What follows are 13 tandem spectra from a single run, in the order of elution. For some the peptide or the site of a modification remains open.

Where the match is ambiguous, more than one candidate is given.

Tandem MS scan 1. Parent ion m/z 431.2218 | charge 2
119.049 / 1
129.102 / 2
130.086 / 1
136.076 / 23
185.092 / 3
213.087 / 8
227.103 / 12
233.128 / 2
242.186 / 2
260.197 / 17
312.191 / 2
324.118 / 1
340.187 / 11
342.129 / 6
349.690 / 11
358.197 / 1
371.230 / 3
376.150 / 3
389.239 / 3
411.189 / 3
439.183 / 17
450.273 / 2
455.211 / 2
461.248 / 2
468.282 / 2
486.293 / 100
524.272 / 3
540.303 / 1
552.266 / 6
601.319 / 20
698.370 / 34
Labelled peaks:
129.102 y1-H2O
130.086 y1-NH3
185.092 a2
213.087 b2
242.186 y2-H2O
260.197 y2
324.118 b3-H2O
342.129 b3
Match: DPEM[Oxidation]ILK
Match confidence: 50%

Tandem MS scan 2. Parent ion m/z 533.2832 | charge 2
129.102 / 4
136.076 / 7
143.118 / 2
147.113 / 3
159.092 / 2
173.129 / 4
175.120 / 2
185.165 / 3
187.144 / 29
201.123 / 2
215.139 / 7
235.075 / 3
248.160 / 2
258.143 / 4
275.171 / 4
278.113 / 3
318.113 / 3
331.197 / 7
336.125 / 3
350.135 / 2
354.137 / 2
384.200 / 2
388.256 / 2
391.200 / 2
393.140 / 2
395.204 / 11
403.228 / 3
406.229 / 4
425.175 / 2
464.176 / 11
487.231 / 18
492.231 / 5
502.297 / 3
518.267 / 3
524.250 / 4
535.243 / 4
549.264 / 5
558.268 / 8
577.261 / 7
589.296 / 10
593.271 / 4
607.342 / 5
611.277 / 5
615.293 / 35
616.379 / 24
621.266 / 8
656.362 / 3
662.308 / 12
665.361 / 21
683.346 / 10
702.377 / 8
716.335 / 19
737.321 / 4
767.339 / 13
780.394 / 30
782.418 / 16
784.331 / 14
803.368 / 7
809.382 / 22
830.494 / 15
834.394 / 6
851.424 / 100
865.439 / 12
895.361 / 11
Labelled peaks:
129.102 y1-H2O
136.076 imm. Y
147.113 y1
173.129 a2
201.123 b2
403.228 y5
518.267 y6
589.296 y7
702.377 y8
865.439 y9
Match: SIYLADGGAAK
Match confidence: 90%
Cleavages seen: 6 of 10 | Source protein: Tetratricopeptide SHNi-TPR domain-containing protein (PPAR00522_LOCUS1157, A0A7S0Y9U9)

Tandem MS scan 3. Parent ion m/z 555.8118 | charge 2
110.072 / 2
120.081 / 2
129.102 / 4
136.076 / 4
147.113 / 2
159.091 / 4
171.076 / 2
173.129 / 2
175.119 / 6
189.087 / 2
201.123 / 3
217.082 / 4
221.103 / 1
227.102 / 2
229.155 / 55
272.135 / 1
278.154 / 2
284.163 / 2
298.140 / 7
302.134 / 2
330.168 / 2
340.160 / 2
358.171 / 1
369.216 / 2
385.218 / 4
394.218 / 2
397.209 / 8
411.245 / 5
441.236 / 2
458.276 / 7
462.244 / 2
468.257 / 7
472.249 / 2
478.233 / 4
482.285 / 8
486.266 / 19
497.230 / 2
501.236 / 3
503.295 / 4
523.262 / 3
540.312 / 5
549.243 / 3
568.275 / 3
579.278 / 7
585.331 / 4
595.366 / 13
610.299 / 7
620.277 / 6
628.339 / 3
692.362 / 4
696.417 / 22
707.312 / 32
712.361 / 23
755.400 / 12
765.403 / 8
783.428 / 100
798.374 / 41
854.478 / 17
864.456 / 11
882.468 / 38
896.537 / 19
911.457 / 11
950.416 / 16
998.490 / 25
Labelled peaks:
229.155 y2
298.140 internal-APE
397.209 internal-PEAV
468.257 b6-H2O
486.266 b6
712.361 b8
765.403 b9-H2O
854.478 a10
864.456 b10-H2O
882.468 b10
Match: KSAAGAPEAVPL
Match confidence: 70%
Probably mixed in: ISISTSGGSFR [z=2] - y1 175.119, b2 201.123, y5 523.262, y6 610.299, y8 798.374, y9 911.457, y10 998.490

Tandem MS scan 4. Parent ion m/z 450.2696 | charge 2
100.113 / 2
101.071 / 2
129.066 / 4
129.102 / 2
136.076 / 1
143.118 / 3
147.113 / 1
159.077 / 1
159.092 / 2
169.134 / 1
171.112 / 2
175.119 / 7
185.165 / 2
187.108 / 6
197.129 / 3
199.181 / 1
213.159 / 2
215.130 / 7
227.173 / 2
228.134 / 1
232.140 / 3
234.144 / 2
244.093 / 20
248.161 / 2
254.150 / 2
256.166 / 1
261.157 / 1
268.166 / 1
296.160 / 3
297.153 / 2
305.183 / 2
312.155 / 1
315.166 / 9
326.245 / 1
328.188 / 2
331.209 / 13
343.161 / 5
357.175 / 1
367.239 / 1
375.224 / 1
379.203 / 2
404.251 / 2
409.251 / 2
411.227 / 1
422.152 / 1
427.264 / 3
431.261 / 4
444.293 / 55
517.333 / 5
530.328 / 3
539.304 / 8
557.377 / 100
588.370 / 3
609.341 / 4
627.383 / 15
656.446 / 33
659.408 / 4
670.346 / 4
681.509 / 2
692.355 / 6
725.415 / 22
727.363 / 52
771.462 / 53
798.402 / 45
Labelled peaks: no assignments
Match: no confident match

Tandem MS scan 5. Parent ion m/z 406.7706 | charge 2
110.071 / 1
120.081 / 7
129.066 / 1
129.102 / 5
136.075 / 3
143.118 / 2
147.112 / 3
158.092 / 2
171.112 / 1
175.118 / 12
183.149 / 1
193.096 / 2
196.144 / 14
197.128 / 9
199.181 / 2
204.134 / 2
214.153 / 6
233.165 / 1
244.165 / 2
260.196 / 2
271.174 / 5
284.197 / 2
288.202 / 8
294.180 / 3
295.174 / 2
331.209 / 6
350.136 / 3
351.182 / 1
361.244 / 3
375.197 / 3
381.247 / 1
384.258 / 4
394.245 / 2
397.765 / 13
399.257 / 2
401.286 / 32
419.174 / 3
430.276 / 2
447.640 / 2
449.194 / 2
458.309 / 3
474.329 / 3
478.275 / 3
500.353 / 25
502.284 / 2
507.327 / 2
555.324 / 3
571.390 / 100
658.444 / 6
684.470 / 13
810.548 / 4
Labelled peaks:
143.118 internal-AV-CO
158.092 y1-NH3
171.112 internal-AV
175.118 y1
214.153 a2
271.174 y2-NH3
284.197 internal-LAV
288.202 y2
295.174 b3-H2O
384.258 y3-NH3
394.245 b4-H2O
397.765 precursor-H2O++
401.286 y3
500.353 y4
507.327 b5-H2O
571.390 y5
684.470 y6
Match: QLAVLLR
Match confidence: 99%
Cleavages seen: 6 of 6

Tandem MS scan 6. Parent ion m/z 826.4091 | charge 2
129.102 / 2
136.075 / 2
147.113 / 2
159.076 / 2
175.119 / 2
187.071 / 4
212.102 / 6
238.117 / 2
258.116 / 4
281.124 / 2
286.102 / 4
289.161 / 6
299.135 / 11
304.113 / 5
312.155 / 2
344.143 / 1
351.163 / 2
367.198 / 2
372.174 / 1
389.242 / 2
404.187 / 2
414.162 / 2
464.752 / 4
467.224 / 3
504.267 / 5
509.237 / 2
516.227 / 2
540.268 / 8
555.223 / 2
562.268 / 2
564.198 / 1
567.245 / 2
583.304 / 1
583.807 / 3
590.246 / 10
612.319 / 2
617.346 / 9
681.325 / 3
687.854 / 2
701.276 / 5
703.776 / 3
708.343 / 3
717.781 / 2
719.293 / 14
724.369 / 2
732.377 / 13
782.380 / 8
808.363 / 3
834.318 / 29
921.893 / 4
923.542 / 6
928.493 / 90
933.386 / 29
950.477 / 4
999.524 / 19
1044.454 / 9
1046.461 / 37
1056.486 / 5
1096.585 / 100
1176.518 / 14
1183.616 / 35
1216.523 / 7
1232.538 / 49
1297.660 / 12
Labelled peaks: no assignments
Match: unknown

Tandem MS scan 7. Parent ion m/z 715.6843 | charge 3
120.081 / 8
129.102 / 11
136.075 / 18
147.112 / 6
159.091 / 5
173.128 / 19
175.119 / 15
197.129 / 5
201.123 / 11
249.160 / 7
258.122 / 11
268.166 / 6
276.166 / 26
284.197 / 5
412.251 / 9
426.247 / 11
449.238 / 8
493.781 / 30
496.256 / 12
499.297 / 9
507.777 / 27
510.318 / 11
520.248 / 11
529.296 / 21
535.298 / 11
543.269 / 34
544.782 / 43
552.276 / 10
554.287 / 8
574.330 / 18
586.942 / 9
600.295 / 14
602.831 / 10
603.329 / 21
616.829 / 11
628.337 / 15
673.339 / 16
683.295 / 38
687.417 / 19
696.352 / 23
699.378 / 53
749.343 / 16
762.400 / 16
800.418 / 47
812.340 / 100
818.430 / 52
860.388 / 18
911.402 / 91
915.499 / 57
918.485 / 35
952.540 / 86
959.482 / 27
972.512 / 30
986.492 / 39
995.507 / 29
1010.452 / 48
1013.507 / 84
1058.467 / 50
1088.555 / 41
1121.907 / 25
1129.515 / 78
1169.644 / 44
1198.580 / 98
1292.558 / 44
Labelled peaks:
159.091 imm. W
173.128 a2
175.119 y1
201.123 b2
499.297 y4
628.337 y5
699.378 y6
800.418 b7
986.492 y8
1198.580 y10
Match: SLEDLKNM[Oxidation]PDWTAENPLR
Match confidence: 90%
Cleavages seen: 8 of 17

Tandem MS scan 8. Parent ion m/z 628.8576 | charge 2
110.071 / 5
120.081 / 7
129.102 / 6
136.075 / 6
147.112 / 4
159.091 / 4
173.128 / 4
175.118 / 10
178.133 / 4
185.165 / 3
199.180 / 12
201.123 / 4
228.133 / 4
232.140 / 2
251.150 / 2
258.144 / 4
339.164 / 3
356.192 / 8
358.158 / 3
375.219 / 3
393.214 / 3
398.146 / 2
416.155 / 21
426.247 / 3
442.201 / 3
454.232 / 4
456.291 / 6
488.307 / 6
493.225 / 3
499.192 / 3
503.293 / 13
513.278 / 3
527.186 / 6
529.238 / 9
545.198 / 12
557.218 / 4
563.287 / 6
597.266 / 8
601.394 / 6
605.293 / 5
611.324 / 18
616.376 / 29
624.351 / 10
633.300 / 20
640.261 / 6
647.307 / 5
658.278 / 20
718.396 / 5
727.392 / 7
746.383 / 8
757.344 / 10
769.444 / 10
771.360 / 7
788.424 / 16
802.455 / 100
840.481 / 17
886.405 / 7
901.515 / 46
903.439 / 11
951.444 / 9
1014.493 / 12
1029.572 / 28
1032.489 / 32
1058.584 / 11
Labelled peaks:
159.091 imm. W
175.118 y1
228.133 b2
339.164 b3-NH3
356.192 b3
393.214 y6-NH3++
503.293 y4
616.376 y5
802.455 y6
901.515 y7
1029.572 y8
Match: LNQVWLTINR
Match confidence: 95%
Cleavages seen: 6 of 9 | Source protein: cytochrome-c oxidase (PPAR00522_LOCUS13864, A0A7S0V6V7)

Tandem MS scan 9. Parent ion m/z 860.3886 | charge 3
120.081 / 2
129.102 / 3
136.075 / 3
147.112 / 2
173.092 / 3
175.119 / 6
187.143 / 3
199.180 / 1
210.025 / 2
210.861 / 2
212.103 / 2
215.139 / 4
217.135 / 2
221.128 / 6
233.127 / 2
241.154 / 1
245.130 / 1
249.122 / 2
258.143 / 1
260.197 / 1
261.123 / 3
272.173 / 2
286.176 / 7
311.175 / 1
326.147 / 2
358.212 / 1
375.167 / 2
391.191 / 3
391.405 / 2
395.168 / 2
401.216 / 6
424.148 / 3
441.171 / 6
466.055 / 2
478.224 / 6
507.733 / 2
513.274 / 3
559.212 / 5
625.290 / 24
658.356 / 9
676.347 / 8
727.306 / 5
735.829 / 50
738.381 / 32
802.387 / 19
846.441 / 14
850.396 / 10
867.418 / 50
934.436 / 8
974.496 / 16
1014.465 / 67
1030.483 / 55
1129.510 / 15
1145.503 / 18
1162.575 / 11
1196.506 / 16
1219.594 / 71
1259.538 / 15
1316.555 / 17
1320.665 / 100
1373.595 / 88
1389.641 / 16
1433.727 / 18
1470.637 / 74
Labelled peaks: no assignments
Match: unassigned

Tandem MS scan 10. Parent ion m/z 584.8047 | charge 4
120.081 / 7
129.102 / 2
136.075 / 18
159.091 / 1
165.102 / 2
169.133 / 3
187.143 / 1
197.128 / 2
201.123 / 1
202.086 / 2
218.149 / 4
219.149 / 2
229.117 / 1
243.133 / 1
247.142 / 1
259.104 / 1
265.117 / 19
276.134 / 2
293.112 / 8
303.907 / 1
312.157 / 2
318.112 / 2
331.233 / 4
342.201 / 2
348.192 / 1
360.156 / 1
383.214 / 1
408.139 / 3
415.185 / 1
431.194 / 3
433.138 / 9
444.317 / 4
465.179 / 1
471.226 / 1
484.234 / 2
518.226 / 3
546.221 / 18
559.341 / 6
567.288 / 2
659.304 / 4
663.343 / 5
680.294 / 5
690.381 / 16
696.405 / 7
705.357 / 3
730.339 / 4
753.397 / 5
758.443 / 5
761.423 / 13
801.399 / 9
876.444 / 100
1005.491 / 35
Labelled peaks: no assignments
Match: unassigned

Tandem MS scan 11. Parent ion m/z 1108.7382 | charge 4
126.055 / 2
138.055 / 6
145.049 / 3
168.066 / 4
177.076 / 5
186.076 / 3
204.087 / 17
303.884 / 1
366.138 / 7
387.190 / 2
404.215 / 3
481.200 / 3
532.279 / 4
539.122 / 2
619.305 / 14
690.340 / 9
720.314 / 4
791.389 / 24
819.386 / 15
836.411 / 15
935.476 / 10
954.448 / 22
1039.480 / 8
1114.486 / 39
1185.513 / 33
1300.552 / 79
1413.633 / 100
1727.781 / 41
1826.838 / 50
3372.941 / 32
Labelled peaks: no assignments
Match: no peptide assigned

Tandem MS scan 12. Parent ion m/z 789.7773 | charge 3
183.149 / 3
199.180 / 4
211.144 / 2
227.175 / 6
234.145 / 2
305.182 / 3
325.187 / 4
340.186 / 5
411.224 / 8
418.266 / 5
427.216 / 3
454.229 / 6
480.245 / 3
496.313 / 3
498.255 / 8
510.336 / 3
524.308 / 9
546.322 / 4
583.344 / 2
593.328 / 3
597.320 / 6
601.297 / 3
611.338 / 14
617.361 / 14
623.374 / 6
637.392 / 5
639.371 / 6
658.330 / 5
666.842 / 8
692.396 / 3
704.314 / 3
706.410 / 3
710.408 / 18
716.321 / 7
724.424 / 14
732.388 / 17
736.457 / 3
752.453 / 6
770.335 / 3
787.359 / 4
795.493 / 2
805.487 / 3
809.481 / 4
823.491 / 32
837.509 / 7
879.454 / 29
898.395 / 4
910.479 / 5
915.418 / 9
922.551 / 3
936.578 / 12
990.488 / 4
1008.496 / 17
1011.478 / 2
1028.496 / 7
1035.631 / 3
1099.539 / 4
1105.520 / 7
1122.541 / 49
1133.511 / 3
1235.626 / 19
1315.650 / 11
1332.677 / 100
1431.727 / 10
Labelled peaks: no assignments
Match: unassigned

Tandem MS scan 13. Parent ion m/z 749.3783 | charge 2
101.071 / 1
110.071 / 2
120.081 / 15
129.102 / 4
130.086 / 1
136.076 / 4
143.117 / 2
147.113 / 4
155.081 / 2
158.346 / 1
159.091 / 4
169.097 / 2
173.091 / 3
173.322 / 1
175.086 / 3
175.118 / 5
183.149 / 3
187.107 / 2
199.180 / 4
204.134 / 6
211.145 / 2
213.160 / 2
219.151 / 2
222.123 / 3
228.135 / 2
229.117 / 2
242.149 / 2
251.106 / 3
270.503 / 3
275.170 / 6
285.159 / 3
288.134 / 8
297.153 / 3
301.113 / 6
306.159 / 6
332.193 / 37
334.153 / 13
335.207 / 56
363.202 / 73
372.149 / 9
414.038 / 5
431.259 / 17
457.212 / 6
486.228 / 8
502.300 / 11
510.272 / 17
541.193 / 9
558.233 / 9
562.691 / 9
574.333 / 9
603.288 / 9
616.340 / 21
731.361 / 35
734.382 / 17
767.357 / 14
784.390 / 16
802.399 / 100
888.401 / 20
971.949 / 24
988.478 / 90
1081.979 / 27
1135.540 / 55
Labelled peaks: no assignments
Match: unassigned

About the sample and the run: Origin (species): Polytomella sp. SAG 198.80. Recorded for this sample: strain: SAG 198.80; material: cells; medium: HBP medium with butyrate (1 gC/L); time: exponential growth phase. Protease used: trypsin. Instrument: Q Exactive HF.